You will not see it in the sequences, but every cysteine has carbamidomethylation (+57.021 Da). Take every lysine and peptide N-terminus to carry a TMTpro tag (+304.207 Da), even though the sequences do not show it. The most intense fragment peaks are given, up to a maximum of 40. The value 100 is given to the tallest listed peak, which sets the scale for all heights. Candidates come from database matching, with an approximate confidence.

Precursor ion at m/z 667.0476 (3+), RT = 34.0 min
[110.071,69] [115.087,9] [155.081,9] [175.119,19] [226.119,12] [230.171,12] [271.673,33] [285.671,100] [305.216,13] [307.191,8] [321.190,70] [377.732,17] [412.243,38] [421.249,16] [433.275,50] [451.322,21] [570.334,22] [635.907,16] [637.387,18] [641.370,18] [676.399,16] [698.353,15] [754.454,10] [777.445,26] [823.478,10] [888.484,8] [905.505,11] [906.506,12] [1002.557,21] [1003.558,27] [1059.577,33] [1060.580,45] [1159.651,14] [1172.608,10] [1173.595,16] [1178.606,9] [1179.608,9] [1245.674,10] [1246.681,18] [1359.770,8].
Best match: QHALSVGPQTTTLSVR [high]
PTMs: only the fixed ones
Elemental formula: C80[13C]7H148N24[15N]2O27
Calculated mass: 1998.1183 Da
Share of listed intensity explained: 68%
Bond coverage: 11 of 15
Protein: Collagen alpha-1(XII) chain (COL12A1, Q99715)
Protein positions: 377-392
Organism: Homo sapiens
Residues the ladder does not order: T11-V15
Interpreted peaks:
[110.071,69] [immonium H] [115.087,9] [?] [155.081,9] [internal GP] [175.119,19] [y1] [226.119,12] [internal PQ] [230.171,12] [?] [271.673,33] [?] [285.671,100] [b2++] [305.216,13] [whole tag] [307.191,8] [?] [321.190,70] [b3++] [377.732,17] [b4++] [412.243,38] [b5-H2O++] [421.249,16] [b5++] [433.275,50] [b1] [451.322,21] [?] [570.334,22] [b2] [635.907,16] [?] [637.387,18] [?] [641.370,18] [b3] [676.399,16] [y6] [698.353,15] [?] [754.454,10] [b4] [777.445,26] [y7] [823.478,10] [b5-H2O] [888.484,8] [y8-NH3] [905.505,11] [y8] [906.506,12] [y8 13C] [1002.557,21] [y9] [1003.558,27] [?] [1059.577,33] [y10] [1060.580,45] [?] [1159.651,14] [?] [1172.608,10] [?] [1173.595,16] [?] [1178.606,9] [?] [1179.608,9] [?] [1245.674,10] [y12] [1246.681,18] [?] [1359.770,8] [?].

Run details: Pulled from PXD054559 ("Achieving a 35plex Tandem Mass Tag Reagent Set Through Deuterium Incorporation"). Derived from Homo sapiens. Proteins were digested with trypsin. The data were collected using HCD fragmentation.